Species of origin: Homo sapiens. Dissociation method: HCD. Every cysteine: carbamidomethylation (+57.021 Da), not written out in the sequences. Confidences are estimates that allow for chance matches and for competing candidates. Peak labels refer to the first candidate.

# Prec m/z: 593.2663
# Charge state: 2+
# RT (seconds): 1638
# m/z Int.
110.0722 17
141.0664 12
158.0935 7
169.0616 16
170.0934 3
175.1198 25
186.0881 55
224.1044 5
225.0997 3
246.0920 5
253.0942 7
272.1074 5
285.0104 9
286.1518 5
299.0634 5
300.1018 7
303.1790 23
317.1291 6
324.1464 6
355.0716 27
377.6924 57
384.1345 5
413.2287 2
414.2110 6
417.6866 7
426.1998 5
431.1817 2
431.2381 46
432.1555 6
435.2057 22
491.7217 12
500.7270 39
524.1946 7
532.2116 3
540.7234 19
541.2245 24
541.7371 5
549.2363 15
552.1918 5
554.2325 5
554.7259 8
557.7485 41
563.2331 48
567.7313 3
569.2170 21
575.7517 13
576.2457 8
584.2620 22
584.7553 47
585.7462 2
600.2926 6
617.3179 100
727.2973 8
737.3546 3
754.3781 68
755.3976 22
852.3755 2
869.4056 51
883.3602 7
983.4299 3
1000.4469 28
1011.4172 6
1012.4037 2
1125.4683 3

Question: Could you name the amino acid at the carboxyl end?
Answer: Arginine [R].

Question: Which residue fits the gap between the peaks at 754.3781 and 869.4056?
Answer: The spacing of 115.0275 matches aspartate (D), whose residue mass is 115.0269.

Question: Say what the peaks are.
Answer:
617.3179 y4
754.3781 y5
377.6924 y5++
186.0881 b2
869.4056 y6
584.7553 parent-NH3++
431.2381 y3
557.7485 y8++
500.7270 y7++
1000.4469 y7
175.1198 y1
541.2245 a5
303.1790 y2
584.2620 parent-H2O++
435.2057 y6++
569.2170 b5
110.0722 Imm-H
169.0616 b2-NH3
549.2363 y8-NH3++
491.7217 y7-H2O++
300.1018 b3-NH3
158.0935 a2
253.0942 internal DH
883.3602 b7
414.2110 y3-NH3
432.1555 b4
600.2926 y4-NH3
317.1291 b3
1011.4172 b8
324.1464 internal HW
286.1518 y2-NH3
384.1345 internal MDH
426.1998 y6-H2O++
552.1918 b5-NH3
246.0920 internal NM
737.3546 y5-NH3
225.0997 internal DH-CO
413.2287 y3-H2O
852.3755 y6-NH3

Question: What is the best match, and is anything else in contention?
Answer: ANMDHWQQR
Confidence: very high

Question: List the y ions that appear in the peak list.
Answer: y1, y2, y3, y4, y5, y6, y7 and y8.